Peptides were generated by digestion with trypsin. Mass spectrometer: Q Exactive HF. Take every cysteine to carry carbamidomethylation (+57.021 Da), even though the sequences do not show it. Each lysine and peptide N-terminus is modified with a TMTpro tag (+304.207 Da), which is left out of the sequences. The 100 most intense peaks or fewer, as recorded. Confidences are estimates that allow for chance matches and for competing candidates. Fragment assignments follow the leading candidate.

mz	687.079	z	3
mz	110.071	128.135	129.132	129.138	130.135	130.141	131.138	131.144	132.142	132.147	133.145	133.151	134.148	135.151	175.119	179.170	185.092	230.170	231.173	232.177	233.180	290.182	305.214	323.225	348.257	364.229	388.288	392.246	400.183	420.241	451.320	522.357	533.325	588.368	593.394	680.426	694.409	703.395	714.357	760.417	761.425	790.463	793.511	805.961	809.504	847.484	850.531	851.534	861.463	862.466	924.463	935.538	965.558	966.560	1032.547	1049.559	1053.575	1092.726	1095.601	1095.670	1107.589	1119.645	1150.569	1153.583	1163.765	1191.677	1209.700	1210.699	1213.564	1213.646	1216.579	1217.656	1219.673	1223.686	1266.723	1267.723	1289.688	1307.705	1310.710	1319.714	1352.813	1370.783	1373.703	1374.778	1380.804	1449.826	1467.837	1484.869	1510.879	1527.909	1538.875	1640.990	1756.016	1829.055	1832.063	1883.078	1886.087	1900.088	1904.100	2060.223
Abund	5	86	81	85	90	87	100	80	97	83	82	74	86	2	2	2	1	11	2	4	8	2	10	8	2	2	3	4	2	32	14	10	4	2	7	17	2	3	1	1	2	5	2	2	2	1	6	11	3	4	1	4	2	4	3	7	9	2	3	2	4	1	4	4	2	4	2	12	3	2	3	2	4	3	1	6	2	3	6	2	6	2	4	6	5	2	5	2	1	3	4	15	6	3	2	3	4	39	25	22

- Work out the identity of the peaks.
  128.135 (tag reporter); 129.132 (tag reporter); 129.138 (tag reporter); 130.135 (tag reporter); 130.141 (tag reporter); 131.138 (tag reporter); 131.144 (tag reporter); 132.142 (tag reporter); 132.147 (tag reporter); 133.145 (tag reporter); 133.151 (tag reporter); 134.148 (tag reporter); 135.151 (tag reporter); 305.214 (cleaved tag); 392.246 (a1); 420.241 (b1); 451.320 (y1); 522.357 (y2); 533.325 (b2); 593.394 (y3); 680.426 (y4); 790.463 (internal LKED); 793.511 (y5); 850.531 (y6); 965.558 (y7); 1191.677 (b5-H2O); 1209.700 (b5); 1266.723 (b6)

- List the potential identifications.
  - N[Deamidated]LKEDGISAAK [0.99]